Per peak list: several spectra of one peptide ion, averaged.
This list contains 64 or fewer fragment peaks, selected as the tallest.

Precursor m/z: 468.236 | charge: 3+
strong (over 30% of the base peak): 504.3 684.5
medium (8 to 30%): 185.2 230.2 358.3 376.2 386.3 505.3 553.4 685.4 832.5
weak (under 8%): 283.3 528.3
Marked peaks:
* 504.3 = y4
* 832.5 = y8
* 684.5 = b6
* 358.3 = y3-NH3
* 553.4 = b5-H2O
* 505.3 = y4 iso1
* 685.4 = b6 iso1
Candidate sequences:
1) RDADLLGSAEAER	probable, 90%
PTMs: none
Molecular formula: C56H95N19O23
Backbone bonds with an ion: 3 of 12
Order not fixed by the main ion series: R1-L5, G7-A9, E10-R13

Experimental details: Species sampled: Zea mays. Fragmented using HCD. Fragments were measured at unit resolution, so match them within 0.5 m/z.